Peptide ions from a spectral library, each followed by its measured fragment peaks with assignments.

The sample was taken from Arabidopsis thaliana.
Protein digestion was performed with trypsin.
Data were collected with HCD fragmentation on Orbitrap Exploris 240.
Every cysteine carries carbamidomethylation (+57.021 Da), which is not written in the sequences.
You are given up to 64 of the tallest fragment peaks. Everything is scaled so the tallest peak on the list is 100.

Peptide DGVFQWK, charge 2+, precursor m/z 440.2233
110.072 3
120.081 100 imm. F
127.051 5
129.103 28 y1-H2O
130.066 43
130.086 13 y1-NH3
136.076 6
145.061 11 a2
147.113 25 y1
159.092 10 imm. W
165.103 5
170.061 14
173.056 15 b2
174.056 3
175.088 3
175.119 4
183.150 4
185.072 3
204.135 4
207.113 6
209.093 4
217.098 13
219.150 7
226.119 15
226.599 6
233.165 16
234.125 3
244.130 7 a3
245.092 7
261.161 4
262.114 3
262.147 11
272.124 7 b3
276.135 21 FQ internal
288.172 3
304.663 4 y4++
309.686 7
315.184 3 y2-H2O
316.152 8
321.673 3
333.194 39 y2
349.680 3
375.229 8
391.234 8
408.224 8
426.220 3
443.239 7 y3-H2O
444.224 10 y3-NH3
457.267 3
461.253 8 y3
474.294 4
521.308 4
522.267 4
526.302 4
554.292 3
573.289 8
608.321 54 y4
618.363 19
625.341 3
633.320 3
642.367 6
707.393 5 y5
764.411 3 y6
773.408 3
Posterior probability: 99%

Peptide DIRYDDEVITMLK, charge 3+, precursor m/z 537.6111
110.071 3
120.081 100
129.066 3
129.103 12 y1-H2O
130.065 3
130.087 6 y1-NH3
136.076 14 imm. Y
143.118 3
147.113 14 y1
149.023 2
149.045 3
157.134 2
159.092 2
175.119 6
183.113 2
185.165 3
197.128 3
199.181 4
201.124 16 a2
205.099 3
207.113 2
215.140 7
226.599 6
229.119 3 b2
233.095 3
235.109 2
243.134 5
245.128 3
249.124 2
260.198 7 y2
262.140 8
267.150 34
277.118 4
277.156 3
281.051 4
282.052 4
283.050 4
295.146 8
299.061 3
301.059 3
328.171 4
375.224 6
391.235 3 y3
406.196 3
416.037 3
417.038 4
492.285 12 y4
520.250 2
539.288 2
605.372 13 y5
612.305 2
651.377 8
652.369 3
663.304 4 b5
704.439 4 y6
762.401 2
778.342 12 b6
779.334 4
780.418 19
831.401 2
845.469 3
907.382 18 b7
927.482 10
1006.451 4 b8
Posterior probability: 99%

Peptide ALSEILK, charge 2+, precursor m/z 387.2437
110.072 2
116.071 2
120.081 10
127.087 5
129.103 20 y1-H2O
130.066 6
130.087 11 y1-NH3
132.081 3
136.076 4
139.022 7
141.017 4
143.082 2
143.118 6
145.098 2
147.113 19 y1
155.082 6
157.134 100 a2
158.092 2
159.092 6
170.061 7
173.093 2
173.129 4 LS-CO internal
175.119 12
183.150 2
185.129 20 b2
187.108 2
187.145 7
189.088 2 SE-CO internal
199.181 2
201.124 6 LS internal
215.140 3
217.083 17 SE internal
226.155 2
226.578 2
229.121 2
229.157 2
242.116 2
242.187 4 y2-H2O
244.167 7 a3
251.152 2
254.199 2
260.198 21 y2
284.127 2
312.156 3 LSE-H2O internal
330.167 27 LSE internal
352.052 2
369.160 3
373.280 7 y3
393.748 2
402.246 2
415.255 2
443.252 4 LSEI internal
478.278 2
490.243 4
502.322 3 y4
545.322 5
559.331 3
589.357 59 y5
599.344 3
601.336 2
619.291 3
674.365 2
676.306 21
702.444 8 y6
Posterior probability: 98%

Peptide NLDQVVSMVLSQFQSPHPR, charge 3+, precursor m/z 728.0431
110.072 10 imm. H
120.081 100 imm. F
127.087 6
129.103 14
136.076 20
147.113 9
155.083 6
155.118 7
159.092 9
169.135 5
173.129 12
175.120 17 y1
183.114 12
187.108 8
199.182 6
200.104 6
200.140 65 a2
200.162 5
201.124 49
226.573 6
226.604 12
228.135 28 b2
229.118 22
244.094 16
263.104 8
272.173 19 y2
300.141 5
303.176 6
314.212 8
343.160 16 b3
467.228 7
491.218 7
506.285 8 y4
593.315 6 y5
594.320 8
704.341 8 y6-NH3
712.369 6
749.381 6
758.385 7
807.922 11
835.384 7
852.380 11
853.372 10
868.447 10 y7
905.481 7
966.450 5
979.009 6
996.498 6 y8
997.515 7
1017.496 7
1030.563 6
1031.562 8
1032.553 6
1081.492 12
1083.531 11 y9
1084.531 19
1085.551 11
1145.653 6
1164.562 6
1196.626 9 y10
1197.615 15
1228.577 6
1297.691 7
1515.758 7
Posterior probability: 99%